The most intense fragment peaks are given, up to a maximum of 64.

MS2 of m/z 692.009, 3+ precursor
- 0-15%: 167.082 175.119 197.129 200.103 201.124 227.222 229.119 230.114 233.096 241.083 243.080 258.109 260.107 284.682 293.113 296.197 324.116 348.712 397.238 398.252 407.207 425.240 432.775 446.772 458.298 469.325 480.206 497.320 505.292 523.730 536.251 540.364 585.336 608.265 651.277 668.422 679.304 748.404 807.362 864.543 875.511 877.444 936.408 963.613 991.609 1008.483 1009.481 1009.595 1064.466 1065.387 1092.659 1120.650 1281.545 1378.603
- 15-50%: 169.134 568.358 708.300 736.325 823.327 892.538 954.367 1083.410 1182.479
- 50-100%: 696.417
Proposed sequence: RIQVAQPVVEMDGDEMTR
Confidence in the match: very high, 99%
Monoisotopic mass: 2072.9983 Da
Bonds covered: 14 of 17
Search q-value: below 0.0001
Protein's organism: Danio rerio
Measured neutral mass: 2073.005 Da
Peak identities: 169.134 = int PV-CO; 175.119 = y1; 197.129 = int PV; 200.103 = int AQ; 201.124 = int VE-CO; 229.119 = int VE; 233.096 = int MT; 284.682 = b5 2+; 296.197 = int PVV; 348.712 = b6 2+; 397.238 = b7 2+; 398.252 = b3; 407.207 = y3; 425.240 = int PVVE; 446.772 = b8 2+; 469.325 = a4; 497.320 = b4; 536.251 = y4; 540.364 = a5; 568.358 = b5; 651.277 = y5; 668.422 = a6; 696.417 = b6; 708.300 = y6; 823.327 = y7; 864.543 = a8; 875.511 = b8-NH3; 892.538 = b8; 954.367 = y8; 963.613 = a9; 991.609 = b9; 1083.410 = y9; 1092.659 = a10; 1120.650 = b10; 1182.479 = y10; 1281.545 = y11; 1378.603 = y12

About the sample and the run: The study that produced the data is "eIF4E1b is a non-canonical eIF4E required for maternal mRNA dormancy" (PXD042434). Derived from Danio rerio. Proteins were proteolysed with trypsin. Acquired with HCD fragmentation.